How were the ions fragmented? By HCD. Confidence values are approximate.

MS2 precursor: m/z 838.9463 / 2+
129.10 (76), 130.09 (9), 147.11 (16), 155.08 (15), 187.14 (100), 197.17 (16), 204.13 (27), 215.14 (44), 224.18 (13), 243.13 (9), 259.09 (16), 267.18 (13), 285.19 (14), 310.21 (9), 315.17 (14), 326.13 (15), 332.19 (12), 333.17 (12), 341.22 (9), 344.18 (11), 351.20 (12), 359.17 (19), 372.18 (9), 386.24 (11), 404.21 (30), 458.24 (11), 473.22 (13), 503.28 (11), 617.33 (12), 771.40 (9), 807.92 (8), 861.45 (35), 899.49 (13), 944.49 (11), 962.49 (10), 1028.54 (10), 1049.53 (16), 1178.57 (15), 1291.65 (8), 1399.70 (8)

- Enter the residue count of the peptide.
  The peptide is 15 residues long.

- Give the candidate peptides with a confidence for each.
  [Carbamyl]-KLTIESTPFNVAEGK
Match probability: 0.99

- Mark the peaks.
  147.11 (y1), 204.13 (y2), 333.17 (y3), 404.21 (y4), 503.28 (y5), 617.33 (y6), 861.45 (y8), 962.49 (y9), 1049.53 (y10), 1178.57 (y11), 1291.65 (y12), 285.19 (b2), 386.24 (b3), 129.10 (y1-H2O), 130.09 (y1-NH3), 315.17 (y3-H2O), 267.18 (b2-H2O), 344.18 (int TIE), 359.17 (int PFN), 458.24 (int PFNV)

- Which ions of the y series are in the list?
  y1, y2, y3, y4, y5, y6, y8, y9, y10, y11 and y12.

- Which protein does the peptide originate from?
  Cell adhesion molecule CEACAM5 (CEACAM5, P06731), residues 35 to 49 (not unique: other genes encoding it, 1).

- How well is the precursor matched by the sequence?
  The expected m/z is 838.9463, making the error 0.0 ppm.

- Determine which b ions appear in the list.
  b2 and b3.